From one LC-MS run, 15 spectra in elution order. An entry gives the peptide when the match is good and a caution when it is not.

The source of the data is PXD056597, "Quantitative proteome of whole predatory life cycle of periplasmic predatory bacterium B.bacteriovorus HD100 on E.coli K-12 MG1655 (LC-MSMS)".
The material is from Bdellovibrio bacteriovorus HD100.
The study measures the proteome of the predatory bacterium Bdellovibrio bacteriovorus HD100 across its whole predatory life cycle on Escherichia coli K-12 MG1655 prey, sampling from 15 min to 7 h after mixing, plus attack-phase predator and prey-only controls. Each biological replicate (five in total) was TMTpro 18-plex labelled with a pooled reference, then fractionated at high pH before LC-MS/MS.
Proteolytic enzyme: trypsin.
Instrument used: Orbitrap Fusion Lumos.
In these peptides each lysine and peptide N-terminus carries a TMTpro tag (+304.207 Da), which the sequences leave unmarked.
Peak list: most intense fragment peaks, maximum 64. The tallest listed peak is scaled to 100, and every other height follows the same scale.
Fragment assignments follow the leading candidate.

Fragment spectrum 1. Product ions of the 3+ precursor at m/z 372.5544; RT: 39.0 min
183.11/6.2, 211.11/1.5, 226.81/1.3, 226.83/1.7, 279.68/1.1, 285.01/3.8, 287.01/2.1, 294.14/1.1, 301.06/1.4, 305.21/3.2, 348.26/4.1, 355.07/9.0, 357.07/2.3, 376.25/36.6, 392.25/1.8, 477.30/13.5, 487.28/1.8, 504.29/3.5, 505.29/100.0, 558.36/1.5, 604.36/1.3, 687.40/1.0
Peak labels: {"b1+ +S": 392.25, "cleaved tag": 305.21}
Candidates, best first:
  SIDAHIR	tentative

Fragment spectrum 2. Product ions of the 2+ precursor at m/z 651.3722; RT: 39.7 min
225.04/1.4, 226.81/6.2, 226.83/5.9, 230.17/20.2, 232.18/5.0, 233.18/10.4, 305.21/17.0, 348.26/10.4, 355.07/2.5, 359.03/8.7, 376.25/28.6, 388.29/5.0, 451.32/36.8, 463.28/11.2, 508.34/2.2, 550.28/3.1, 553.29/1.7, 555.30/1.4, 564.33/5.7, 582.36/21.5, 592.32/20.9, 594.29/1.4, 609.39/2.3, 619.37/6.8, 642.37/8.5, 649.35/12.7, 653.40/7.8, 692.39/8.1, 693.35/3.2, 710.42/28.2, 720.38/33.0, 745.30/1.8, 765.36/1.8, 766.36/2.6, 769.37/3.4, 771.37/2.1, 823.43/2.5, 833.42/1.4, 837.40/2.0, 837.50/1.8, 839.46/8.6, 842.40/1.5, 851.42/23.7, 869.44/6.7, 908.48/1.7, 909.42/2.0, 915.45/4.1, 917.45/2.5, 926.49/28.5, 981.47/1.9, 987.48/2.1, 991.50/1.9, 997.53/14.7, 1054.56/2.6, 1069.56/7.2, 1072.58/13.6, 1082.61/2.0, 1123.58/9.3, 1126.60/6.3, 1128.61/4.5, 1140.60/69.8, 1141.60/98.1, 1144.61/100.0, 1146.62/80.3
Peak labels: {"y1+ +K": 451.32, "y2+ +M": 582.36, "y3+ +A": 653.40, "y4+ +G": 710.42, "y5+ +E": 839.46, "y6+ +S": 926.49, "b1+ +A": 376.25, "b2+ +S": 463.28, "b3+ +E": 592.32, "b4+ +G": 649.35, "b5+ +A": 720.38, "b6+ +M": 851.42, "y6-H2O+": 908.48, "b6-H2O+": 833.42, "a1+": 348.26, "a3+": 564.33, "a5+": 692.39, "a6+": 823.43, "precursor-H2O++": 642.37, "cleaved tag": 305.21}
Candidates, best first:
  ASEGAMK	firm
PTMs: only the fixed ones; Formula: C43[13C]14H98N10[15N]4O17S; Error: -0.6 ppm; Backbone bonds with an ion: 6 of 6

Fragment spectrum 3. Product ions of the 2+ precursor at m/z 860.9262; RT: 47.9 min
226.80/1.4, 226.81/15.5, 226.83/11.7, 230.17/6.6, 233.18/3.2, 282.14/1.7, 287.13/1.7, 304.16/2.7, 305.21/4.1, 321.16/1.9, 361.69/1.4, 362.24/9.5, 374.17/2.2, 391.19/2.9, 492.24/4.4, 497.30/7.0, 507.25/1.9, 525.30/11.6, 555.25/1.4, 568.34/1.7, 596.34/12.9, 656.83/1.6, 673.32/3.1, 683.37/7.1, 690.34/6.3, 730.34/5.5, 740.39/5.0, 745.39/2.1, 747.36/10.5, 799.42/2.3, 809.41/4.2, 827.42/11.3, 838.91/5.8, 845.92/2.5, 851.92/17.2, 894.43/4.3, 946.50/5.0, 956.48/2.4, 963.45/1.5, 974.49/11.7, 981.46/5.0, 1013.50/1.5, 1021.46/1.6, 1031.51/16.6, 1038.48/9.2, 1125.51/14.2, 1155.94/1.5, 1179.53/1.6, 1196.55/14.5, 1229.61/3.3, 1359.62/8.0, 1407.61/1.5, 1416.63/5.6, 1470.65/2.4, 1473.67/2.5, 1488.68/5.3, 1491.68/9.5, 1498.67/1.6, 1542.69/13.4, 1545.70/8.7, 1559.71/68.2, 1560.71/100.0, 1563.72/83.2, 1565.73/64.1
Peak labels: {"y2+ +ER": 304.16, "y3+ +S": 391.19, "y4+ +T": 492.24, "y6+ +PT": 690.34, "y7+ +G": 747.36, "y8+ +F": 894.43, "y9+ +S": 981.46, "y10+ +G": 1038.48, "y11+ +S": 1125.51, "y12+ +A": 1196.55, "y13+ +Y": 1359.62, "b1+ +G": 362.24, "b2+ +Y": 525.30, "b3+ +A": 596.34, "b4+ +S": 683.37, "b5+ +G": 740.39, "b6+ +S": 827.42, "b7+ +F": 974.49, "b8+ +G": 1031.51, "b10+ +PT": 1229.61, "y2-NH3+": 287.13, "y3-NH3+": 374.17, "y6-NH3+": 673.32, "y7-NH3+": 730.34, "y9-H2O+": 963.45, "y10-NH3+": 1021.46, "y12-NH3+": 1179.53, "b6-H2O+": 809.41, "b7-H2O+": 956.48, "b8-H2O+": 1013.50, "a2+": 497.30, "a3+": 568.34, "a6+": 799.42, "a7+": 946.50, "precursor-H2O++": 851.92, "cleaved tag": 305.21}
Candidates, best first:
  GYASGSFGPTTSER	firm
PTMs: only the fixed ones; Formula: C68[13C]7H114N18[15N]2O26; Error: -0.6 ppm; Backbone bonds with an ion: 11 of 13

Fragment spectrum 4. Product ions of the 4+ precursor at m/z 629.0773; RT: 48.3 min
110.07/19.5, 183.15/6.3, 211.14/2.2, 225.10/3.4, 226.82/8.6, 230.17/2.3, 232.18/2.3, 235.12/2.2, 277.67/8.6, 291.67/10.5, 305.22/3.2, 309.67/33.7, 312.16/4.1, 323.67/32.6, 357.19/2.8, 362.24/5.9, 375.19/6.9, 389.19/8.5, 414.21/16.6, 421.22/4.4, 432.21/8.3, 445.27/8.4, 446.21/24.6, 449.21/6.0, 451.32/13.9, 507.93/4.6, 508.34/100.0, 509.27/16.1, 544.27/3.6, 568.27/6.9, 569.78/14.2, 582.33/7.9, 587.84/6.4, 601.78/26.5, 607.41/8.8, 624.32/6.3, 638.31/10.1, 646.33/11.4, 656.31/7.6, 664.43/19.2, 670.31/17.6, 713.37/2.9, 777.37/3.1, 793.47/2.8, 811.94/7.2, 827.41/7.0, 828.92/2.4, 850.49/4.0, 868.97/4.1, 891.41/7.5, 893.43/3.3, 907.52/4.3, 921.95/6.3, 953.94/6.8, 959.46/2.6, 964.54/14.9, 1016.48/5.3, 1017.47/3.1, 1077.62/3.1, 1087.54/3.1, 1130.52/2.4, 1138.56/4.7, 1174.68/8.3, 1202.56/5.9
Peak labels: {"y1+ +K": 451.32, "y2+ +G": 508.34, "y3+ +V": 607.41, "y4+ +G": 664.43, "y5+ +E": 793.47, "y6+ +G": 850.49, "y7+ +G": 907.52, "y8+ +G": 964.54, "y9+ +L": 1077.62, "y10+ +P": 1174.68, "y10++": 587.84, "y14++": 811.94, "y15++ +N": 868.97, "b1+ +G": 362.24, "b2+ +M(+15.99)": 509.27, "b3+ +H": 646.33, "b3++": 323.67, "b4+ +M": 777.37, "b4++": 389.19, "b5+ +N": 891.41, "b5++": 446.21, "b7+ +PV": 1087.54, "b7++": 544.27, "b8+ +D": 1202.56, "b8++": 601.78, "b9++ +H": 670.31, "b16++": 953.94, "b2-CH4SO+": 445.27, "b3-CH4SO+": 582.33, "b4-CH4SO+": 713.37, "b5-CH4SO+": 827.41, "b8-CH4SO+": 1138.56, "PL-CO internal": 183.15, "PL internal": 211.14, "HP internal": 235.12, "PVD internal": 312.16, "PVDH internal": 449.21, "immonium H": 110.07, "cleaved tag": 305.22}
Candidates, best first:
  GM(+15.99)HMNPVDHPLGGGEGVGK	firm
PTMs: oxidation on M2; Formula: C95[13C]14H175N27[15N]4O32S2; Error: -0.4 ppm; Backbone bonds with an ion: 17 of 18

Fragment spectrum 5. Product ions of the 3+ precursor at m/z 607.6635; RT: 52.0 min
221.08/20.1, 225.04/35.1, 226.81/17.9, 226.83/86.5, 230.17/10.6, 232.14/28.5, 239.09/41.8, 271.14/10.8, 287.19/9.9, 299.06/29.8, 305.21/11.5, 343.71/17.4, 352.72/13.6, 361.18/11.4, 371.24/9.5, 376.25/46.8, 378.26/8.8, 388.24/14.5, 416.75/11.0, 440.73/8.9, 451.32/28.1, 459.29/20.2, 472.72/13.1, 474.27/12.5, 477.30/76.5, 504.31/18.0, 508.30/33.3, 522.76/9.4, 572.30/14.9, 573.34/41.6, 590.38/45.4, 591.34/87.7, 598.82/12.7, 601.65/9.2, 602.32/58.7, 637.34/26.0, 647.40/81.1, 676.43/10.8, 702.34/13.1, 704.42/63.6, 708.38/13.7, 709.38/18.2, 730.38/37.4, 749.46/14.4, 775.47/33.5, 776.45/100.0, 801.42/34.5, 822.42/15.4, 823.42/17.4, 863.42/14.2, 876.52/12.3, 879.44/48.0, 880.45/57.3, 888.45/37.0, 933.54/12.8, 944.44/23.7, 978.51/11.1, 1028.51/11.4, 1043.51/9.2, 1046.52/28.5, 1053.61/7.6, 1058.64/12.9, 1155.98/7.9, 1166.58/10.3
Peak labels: {"y2+ +GR": 232.14, "y3+ +E": 361.18, "y4+ +L": 474.27, "y6+ +GA": 602.32, "y7+ +Q": 730.38, "y8+ +A": 801.42, "y9+ +S": 888.45, "y11+ +GT": 1046.52, "b1+ +A": 376.25, "b3+ +AG": 504.31, "b4+ +S": 591.34, "b5+ +L": 704.42, "b6+ +A": 775.47, "b8+ +GT": 933.54, "y11-H2O+": 1028.51, "b4-H2O+": 573.34, "a5+": 676.43, "precursor-H2O+++": 601.65, "cleaved tag": 305.21}
Candidates, best first:
  AAGSLAGTSAQGALEGR	firm
PTMs: only the fixed ones; Formula: C69[13C]7H130N22[15N]2O27; Error: -1.4 ppm; Backbone bonds with an ion: 12 of 16
Apparently also in the isolation window: ATLGEVGNAEHM(+15.99)LR, charge 3, m/z 606.66; its peaks: b2+ 477.30, y4+ 572.30, b3+ 590.38, b4+ 647.40, b5+ 776.45

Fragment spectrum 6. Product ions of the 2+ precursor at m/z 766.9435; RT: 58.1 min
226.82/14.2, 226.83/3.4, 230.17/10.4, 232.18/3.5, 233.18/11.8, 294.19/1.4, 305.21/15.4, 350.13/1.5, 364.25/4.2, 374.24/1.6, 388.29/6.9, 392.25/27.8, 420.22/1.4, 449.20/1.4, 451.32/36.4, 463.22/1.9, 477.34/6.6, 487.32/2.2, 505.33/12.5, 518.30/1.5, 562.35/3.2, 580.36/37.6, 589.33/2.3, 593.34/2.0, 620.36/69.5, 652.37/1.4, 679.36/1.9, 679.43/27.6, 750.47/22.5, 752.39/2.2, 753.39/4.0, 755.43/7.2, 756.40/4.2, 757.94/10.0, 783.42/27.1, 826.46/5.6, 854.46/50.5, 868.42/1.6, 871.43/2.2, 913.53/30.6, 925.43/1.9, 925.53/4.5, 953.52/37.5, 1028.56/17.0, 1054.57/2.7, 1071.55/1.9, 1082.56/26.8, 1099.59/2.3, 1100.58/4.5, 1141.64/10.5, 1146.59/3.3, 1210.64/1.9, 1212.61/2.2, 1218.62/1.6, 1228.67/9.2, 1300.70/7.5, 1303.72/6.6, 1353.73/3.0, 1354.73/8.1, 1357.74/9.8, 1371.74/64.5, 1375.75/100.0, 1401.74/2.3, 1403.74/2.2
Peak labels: {"y1+ +K": 451.32, "y2+ +E": 580.36, "y3+ +V": 679.43, "y4+ +A": 750.47, "y5+ +Y": 913.53, "y6+ +D": 1028.56, "y7+ +I": 1141.64, "b1+ +S": 392.25, "b2+ +I": 505.33, "b3+ +D": 620.36, "b4+ +Y": 783.42, "b5+ +A": 854.46, "b6+ +V": 953.52, "b7+ +E": 1082.56, "y2-H2O+": 562.35, "b2-H2O+": 487.32, "a1+": 364.25, "a2+": 477.34, "a4+": 755.43, "a5+": 826.46, "a6+": 925.53, "a7+": 1054.57, "precursor-H2O++": 757.94, "DYA internal": 350.13, "DYAV internal": 449.20, "cleaved tag": 305.21}
Candidates, best first:
  SIDYAVEK	firm
PTMs: only the fixed ones; Formula: C57[13C]14H115N11[15N]4O21; Error: -1.2 ppm; Backbone bonds with an ion: 7 of 7

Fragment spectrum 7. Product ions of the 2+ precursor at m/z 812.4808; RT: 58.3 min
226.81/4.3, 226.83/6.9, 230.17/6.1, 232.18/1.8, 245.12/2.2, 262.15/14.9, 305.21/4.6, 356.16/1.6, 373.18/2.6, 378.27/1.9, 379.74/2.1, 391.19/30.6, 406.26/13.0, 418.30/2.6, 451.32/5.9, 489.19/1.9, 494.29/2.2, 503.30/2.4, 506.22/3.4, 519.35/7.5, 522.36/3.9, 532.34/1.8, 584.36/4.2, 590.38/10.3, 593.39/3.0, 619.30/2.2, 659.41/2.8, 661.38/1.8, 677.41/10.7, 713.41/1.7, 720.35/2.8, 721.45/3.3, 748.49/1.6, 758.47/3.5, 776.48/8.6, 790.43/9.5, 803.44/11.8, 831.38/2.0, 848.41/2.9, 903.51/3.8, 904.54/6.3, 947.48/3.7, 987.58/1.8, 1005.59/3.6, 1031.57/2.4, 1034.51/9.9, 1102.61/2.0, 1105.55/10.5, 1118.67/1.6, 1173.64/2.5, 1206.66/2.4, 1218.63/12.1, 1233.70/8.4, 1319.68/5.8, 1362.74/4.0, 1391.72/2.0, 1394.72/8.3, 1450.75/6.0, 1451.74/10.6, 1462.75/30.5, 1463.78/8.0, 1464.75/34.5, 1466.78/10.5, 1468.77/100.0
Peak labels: {"y1+ +K": 451.32, "y2+ +A": 522.36, "y3+ +A": 593.39, "y4+ +Q": 721.45, "y8+": 1206.66, "b1+ +I": 418.30, "b2+ +N": 532.34, "b3+ +E": 661.38, "b4+ +E": 790.43, "b5+ +I": 903.51, "b6+ +Q": 1031.57, "b7+ +A": 1102.61, "b8+ +A": 1173.64, "cleaved tag": 305.21}
Candidates, best first:
  INEEIQAAK	good
PTMs: only the fixed ones; Formula: C59[13C]14H124N14[15N]4O22; Error: -1.1 ppm; Backbone bonds with an ion: 8 of 8
Apparently also in the isolation window: TLASVQTLDESR, charge 2, m/z 812.45; its peaks: y2+ 262.15, y3+ 391.19, y4+ 506.22, b2+ 519.35, b3+ 590.38, y5+ 619.30, b4+ 677.41, y6+ 720.35, b5+ 776.48, y7+ 848.41, b6+ 904.54, y8+ 947.48, b7+ 1005.59, y9+ 1034.51, y10+ 1105.55, b8+ 1118.67, y11+ 1218.63, b9+ 1233.70, b10+ 1362.74

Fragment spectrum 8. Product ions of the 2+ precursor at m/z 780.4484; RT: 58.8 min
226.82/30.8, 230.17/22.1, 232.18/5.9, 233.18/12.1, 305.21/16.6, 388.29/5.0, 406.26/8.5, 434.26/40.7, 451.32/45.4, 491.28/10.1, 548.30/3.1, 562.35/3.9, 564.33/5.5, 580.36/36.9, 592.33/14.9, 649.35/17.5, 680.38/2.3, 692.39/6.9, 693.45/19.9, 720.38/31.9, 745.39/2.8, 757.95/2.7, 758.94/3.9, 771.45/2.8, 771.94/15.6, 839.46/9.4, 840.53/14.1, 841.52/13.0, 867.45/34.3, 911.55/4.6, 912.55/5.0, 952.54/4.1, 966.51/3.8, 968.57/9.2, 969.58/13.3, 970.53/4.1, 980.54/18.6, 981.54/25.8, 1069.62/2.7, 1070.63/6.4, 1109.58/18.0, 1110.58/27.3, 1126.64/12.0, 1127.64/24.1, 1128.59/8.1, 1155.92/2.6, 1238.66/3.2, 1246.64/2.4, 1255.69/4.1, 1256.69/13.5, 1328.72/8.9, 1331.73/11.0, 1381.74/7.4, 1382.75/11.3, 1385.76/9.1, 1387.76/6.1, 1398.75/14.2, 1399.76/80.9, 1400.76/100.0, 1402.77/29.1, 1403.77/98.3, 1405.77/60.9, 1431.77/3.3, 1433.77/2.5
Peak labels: {"y1+ +K": 451.32, "y2+ +E": 580.36, "y3+ +I": 693.45, "y5+ +AF": 911.55, "y6+ +G": 968.57, "y7+ +T": 1069.62, "y8+ +G": 1126.64, "b1+ +E": 434.26, "b2+ +G": 491.28, "b3+ +T": 592.33, "b4+ +G": 649.35, "b5+ +A": 720.38, "b6+ +F": 867.45, "b7+ +I": 980.54, "b8+ +E": 1109.58, "y2-H2O+": 562.35, "a1+": 406.26, "a3+": 564.33, "a5+": 692.39, "a6+": 839.46, "a7+": 952.54, "precursor-H2O++": 771.45, "precursor-NH3++": 771.94, "cleaved tag": 305.21, "y5+ M+1": 912.55}
Candidates, best first:
  EGTGAFIEK	firm
PTMs: only the fixed ones; Formula: C58[13C]14H116N12[15N]4O21; Error: -1.9 ppm; Backbone bonds with an ion: 8 of 8

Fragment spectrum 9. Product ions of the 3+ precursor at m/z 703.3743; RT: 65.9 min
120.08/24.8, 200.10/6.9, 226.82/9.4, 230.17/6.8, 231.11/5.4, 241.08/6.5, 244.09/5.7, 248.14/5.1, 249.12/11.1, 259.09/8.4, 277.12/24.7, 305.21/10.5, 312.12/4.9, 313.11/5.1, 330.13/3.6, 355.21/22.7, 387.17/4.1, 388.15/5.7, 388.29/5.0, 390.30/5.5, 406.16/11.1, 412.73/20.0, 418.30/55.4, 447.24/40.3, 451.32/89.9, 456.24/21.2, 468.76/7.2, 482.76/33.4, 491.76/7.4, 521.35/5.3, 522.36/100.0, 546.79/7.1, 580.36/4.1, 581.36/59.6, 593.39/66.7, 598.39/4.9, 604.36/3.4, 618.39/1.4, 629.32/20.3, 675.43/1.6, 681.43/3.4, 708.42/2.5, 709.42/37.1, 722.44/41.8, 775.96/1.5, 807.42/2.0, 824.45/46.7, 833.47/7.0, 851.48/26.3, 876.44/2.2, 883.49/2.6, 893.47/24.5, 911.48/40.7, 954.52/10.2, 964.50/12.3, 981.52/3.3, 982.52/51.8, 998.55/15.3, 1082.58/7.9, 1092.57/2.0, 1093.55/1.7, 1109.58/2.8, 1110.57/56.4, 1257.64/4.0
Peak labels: {"y1+ +K": 451.32, "y2+ +A": 522.36, "y3+ +A": 593.39, "y4+ +E": 722.44, "y5+ +E": 851.48, "y6+ +F": 998.55, "b1+ +L": 418.30, "b2+ +Y": 581.36, "b3+ +Q": 709.42, "b4+ +D": 824.45, "b5+ +S": 911.48, "b6+ +A": 982.52, "b7+ +Q": 1110.57, "b8+ +F": 1257.64, "y5-H2O+": 833.47, "y6-NH3+": 981.52, "y7-NH3+": 1109.58, "b4-NH3+": 807.42, "b5-H2O+": 893.47, "b6-H2O+": 964.50, "b7-H2O+": 1092.57, "b7-NH3+": 1093.55, "a1+": 390.30, "a3+": 681.43, "a5+": 883.49, "a6+": 954.52, "a7+": 1082.58, "AQ internal": 200.10, "EE-H2O internal": 241.08, "QD internal": 244.09, "FE-CO internal": 249.12, "EE internal": 259.09, "FE internal": 277.12, "FEE-H2O internal": 388.15, "FEE internal": 406.16, "immonium F": 120.08, "cleaved tag": 305.21}
Candidates, best first:
  LYQDSAQFEEAAK	firm
PTMs: only the fixed ones; Formula: C82[13C]14H148N18[15N]4O30; Error: -3.4 ppm; Backbone bonds with an ion: 12 of 12

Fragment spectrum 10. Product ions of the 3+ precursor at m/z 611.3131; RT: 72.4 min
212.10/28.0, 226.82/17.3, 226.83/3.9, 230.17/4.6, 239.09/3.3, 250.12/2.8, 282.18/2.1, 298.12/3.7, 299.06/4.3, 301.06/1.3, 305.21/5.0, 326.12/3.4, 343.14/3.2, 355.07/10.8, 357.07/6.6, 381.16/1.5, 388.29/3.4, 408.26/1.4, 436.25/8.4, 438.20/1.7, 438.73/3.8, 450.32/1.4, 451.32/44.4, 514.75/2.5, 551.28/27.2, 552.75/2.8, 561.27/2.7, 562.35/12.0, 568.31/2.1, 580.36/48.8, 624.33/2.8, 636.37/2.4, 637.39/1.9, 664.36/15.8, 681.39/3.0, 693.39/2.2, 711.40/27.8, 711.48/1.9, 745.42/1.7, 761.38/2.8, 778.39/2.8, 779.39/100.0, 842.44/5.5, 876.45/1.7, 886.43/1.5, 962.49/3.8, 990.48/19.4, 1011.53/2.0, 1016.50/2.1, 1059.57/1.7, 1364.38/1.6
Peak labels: {"y1+ +K": 451.32, "y2+ +E": 580.36, "y3+ +M": 711.40, "y4+ +M": 842.44, "b1+ +M": 436.25, "b2+ +D": 551.28, "b3+ +L": 664.36, "b4+ +D": 779.39, "b6+ +PN": 990.48, "y2-H2O+": 562.35, "y3-H2O+": 693.39, "b4-H2O+": 761.38, "a1+": 408.26, "a3+": 636.37, "a6+": 962.49, "PN internal": 212.10, "PNM internal": 343.14, "cleaved tag": 305.21}
Candidates, best first:
  MDLDPNMMEK	firm
PTMs: only the fixed ones; Formula: C65[13C]14H132N14[15N]4O24S3; Error: -0.0 ppm; Backbone bonds with an ion: 8 of 9

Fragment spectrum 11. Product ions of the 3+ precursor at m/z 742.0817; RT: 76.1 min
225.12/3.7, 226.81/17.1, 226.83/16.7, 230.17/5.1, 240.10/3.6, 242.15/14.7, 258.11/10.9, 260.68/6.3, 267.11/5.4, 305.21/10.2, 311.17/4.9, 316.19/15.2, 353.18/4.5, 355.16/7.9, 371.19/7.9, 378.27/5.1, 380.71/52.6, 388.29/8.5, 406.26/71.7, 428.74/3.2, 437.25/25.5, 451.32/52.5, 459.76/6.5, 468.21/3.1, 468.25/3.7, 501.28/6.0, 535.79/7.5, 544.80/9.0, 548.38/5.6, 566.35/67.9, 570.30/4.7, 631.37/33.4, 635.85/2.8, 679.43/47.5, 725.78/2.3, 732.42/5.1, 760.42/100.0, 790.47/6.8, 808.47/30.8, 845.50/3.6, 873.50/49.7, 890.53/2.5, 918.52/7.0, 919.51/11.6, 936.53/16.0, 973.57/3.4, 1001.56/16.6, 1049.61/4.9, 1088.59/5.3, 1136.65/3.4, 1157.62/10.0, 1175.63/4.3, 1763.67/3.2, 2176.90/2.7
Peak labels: {"y1+ +K": 451.32, "y2+ +D": 566.35, "y3+ +L": 679.43, "y4+ +E": 808.47, "y5+ +Q": 936.53, "y6+ +L": 1049.61, "y7+ +S": 1136.65, "b1+ +T": 406.26, "b3+ +PQ": 631.37, "b4+ +E": 760.42, "b5+ +L": 873.50, "b6+ +Q": 1001.56, "b7+ +S": 1088.59, "b8+ +S": 1175.63, "y4-H2O+": 790.47, "y5-H2O+": 918.52, "y5-NH3+": 919.51, "y5-H2O++": 459.76, "b8-H2O+": 1157.62, "a1+": 378.27, "a4+": 732.42, "a5+": 845.50, "a6+": 973.57, "QE-H2O internal": 240.10, "LQ internal": 242.15, "QE internal": 258.11, "QEL-H2O internal": 353.18, "PQE internal": 355.16, "QEL internal": 371.19, "PQEL internal": 468.25, "cleaved tag": 305.21}
Candidates, best first:
  TPQELQSSLQELDK	firm
PTMs: only the fixed ones; Formula: C84[13C]14H164N20[15N]4O33; Error: -0.5 ppm; Backbone bonds with an ion: 12 of 13

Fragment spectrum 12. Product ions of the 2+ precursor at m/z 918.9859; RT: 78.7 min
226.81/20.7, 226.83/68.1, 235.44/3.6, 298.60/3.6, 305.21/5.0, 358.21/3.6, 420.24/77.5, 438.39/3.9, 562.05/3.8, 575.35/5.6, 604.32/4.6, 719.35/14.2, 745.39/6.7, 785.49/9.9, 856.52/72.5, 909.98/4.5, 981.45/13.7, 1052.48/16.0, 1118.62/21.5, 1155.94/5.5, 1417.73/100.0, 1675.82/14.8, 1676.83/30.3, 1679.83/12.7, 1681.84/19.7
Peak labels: {"y5+": 575.35, "y7+ +PI": 785.49, "y8+ +A": 856.52, "y10+ +FD": 1118.62, "y13+ +PSD": 1417.73, "b1+ +D": 420.24, "b3+ +PS": 604.32, "b4+ +D": 719.35, "b6+ +FD": 981.45, "b7+ +A": 1052.48, "y3-NH3+": 358.21, "precursor-H2O++": 909.98, "cleaved tag": 305.21}
Candidates, best first:
  DPSDFDAPITVLSR	good
PTMs: only the fixed ones; Formula: C75[13C]7H130N18[15N]2O27; Error: -0.9 ppm; Backbone bonds with an ion: 6 of 13

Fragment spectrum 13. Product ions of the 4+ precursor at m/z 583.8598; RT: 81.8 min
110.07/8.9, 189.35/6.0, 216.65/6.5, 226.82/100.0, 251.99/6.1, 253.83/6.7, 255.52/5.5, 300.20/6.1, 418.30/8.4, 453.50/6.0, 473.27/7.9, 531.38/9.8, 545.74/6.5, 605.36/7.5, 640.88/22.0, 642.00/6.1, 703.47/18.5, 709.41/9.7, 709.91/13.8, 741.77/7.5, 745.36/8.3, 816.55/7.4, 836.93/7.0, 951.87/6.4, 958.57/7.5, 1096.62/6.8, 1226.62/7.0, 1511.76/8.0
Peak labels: {"y6+": 1096.62, "y7++ +L": 605.36, "y8++ +A": 640.88, "y9++ +H": 709.41, "y9+++": 473.27, "b1+ +I": 418.30, "b2+ +L": 531.38, "b4+ +AT": 703.47, "b5+ +L": 816.55, "immonium H": 110.07, "y9++ M+1": 709.91}
Candidates, best first:
  ILATLVHALHTHNKR	firm
PTMs: only the fixed ones; Formula: C93[13C]14H180N28[15N]4O25; Error: -2.0 ppm; Backbone bonds with an ion: 8 of 14

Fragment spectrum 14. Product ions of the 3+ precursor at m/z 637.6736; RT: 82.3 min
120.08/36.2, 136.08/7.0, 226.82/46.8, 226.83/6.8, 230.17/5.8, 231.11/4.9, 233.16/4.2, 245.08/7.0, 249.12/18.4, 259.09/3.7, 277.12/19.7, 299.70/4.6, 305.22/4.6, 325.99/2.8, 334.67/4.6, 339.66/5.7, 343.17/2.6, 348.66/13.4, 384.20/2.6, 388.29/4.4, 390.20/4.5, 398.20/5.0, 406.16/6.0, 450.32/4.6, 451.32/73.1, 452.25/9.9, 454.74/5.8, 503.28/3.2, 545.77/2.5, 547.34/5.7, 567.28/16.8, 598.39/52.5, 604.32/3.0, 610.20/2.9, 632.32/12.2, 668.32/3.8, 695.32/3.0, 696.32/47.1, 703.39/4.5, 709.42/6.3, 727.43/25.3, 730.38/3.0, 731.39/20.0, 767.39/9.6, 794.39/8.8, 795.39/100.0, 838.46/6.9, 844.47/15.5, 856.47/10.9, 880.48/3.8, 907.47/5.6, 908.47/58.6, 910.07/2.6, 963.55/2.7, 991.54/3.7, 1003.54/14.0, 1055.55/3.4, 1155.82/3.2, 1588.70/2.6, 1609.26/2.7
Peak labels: {"y1+ +K": 451.32, "y2+ +F": 598.39, "y2++": 299.70, "y3+ +E": 727.43, "y4+ +E": 856.47, "y5+ +F": 1003.54, "y9++": 730.38, "b1+ +M(+15.99)": 452.25, "b2+ +D": 567.28, "b3+ +E": 696.32, "b4+ +V": 795.39, "b5+ +I": 908.47, "y3-H2O+": 709.42, "y4-H2O+": 838.46, "b2-CH4SO+": 503.28, "b3-CH4SO+": 632.32, "b4-CH4SO+": 731.39, "b5-CH4SO+": 844.47, "b6-CH4SO+": 991.54, "a3+": 668.32, "a4+": 767.39, "DE internal": 245.08, "FE-CO internal": 249.12, "EE internal": 259.09, "FE internal": 277.12, "IFE internal": 390.20, "FEE internal": 406.16, "immonium F": 120.08, "cleaved tag": 305.22}
Candidates, best first:
  M(+15.99)DEVIFEEFK	firm
PTMs: oxidation on M1; Formula: C75[13C]14H137N13[15N]4O26S; Error: -0.1 ppm; Backbone bonds with an ion: 9 of 9

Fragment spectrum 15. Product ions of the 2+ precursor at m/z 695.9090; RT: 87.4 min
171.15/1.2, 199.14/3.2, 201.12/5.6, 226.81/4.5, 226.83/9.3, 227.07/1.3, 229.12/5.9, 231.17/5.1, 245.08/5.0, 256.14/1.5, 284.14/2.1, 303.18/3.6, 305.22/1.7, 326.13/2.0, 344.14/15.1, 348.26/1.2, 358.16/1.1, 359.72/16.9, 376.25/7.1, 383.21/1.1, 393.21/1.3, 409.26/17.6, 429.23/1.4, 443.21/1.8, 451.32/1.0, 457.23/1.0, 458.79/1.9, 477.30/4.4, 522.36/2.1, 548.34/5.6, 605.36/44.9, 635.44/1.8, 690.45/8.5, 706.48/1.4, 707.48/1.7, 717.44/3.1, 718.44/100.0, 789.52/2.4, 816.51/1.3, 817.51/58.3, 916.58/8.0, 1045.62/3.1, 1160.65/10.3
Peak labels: {"y2+ +LV": 231.17, "b1+ +A": 376.25, "b2+ +T": 477.30, "b3+ +A": 548.34, "b4+ +G": 605.36, "b5+ +L": 718.44, "b6+ +V": 817.51, "b7+ +V": 916.58, "b8+ +E": 1045.62, "b9+ +D": 1160.65, "y4-H2O+": 457.23, "a1+": 348.26, "a5+": 690.45, "a6+": 789.52, "VV-CO internal": 171.15, "VV internal": 199.14, "VE-CO internal": 201.12, "ED-H2O internal": 227.07, "VE internal": 229.12, "ED internal": 245.08, "VED-H2O internal": 326.13, "VED internal": 344.14, "EDL internal": 358.16, "VVED internal": 443.21, "cleaved tag": 305.22}
Candidates, best first:
  ATAGLVVEDLV	firm
PTMs: only the fixed ones; Formula: C56[13C]7H108N12[15N]2O20; Error: -0.4 ppm; Backbone bonds with an ion: 9 of 10